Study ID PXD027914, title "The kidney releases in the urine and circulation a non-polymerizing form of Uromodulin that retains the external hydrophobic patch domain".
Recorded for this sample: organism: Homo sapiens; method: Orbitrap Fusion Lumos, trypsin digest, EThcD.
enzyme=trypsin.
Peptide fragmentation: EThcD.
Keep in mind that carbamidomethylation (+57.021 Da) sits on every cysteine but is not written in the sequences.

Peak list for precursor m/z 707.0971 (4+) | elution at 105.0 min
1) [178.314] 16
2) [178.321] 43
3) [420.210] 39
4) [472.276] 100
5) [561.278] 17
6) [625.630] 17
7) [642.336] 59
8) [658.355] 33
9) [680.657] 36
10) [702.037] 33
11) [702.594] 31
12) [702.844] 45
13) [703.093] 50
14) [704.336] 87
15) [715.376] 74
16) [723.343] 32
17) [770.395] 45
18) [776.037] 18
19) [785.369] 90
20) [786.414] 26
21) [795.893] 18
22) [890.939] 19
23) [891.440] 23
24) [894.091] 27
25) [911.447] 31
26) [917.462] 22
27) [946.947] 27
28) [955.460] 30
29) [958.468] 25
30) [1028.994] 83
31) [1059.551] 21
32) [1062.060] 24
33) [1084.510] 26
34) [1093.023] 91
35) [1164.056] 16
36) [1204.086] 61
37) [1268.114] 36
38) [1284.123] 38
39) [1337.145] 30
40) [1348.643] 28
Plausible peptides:
1) HHQTYINNLNAAVEGTEFAGWPVEK [firm]
Mods: none
Elemental formula: C127H185N35O39
Theoretical neutral mass: 2824.3569 Da
Bonds covered: 14 of 24
Neutral mass: 2824.359 Da
Annotation: 472.276 -> y4+, 658.355 -> y5+, 715.376 -> y6+, 786.414 -> y7+, 795.893 -> y15++, 642.336 -> z5+, 770.395 -> z7+, 917.462 -> z8+, 958.468 -> z18++, 1204.086 -> z22++, 1268.114 -> z23++, 891.440 -> z24+++, 561.278 -> b9++, 946.947 -> b17++, 680.657 -> b18+++, 704.336 -> b19+++, 1084.510 -> b20++, 723.343 -> b20+++, 785.369 -> b21+++, 420.210 -> c3+, 911.447 -> c7+, 890.939 -> c16++, 955.460 -> c17++, 1028.994 -> c18++, 1093.023 -> c20++, 1284.123 -> c23++, 1348.643 -> c24++, 702.594 -> p-H2O++++, 702.844 -> p-NH3++++, 703.093 -> p-NH3++++ iso1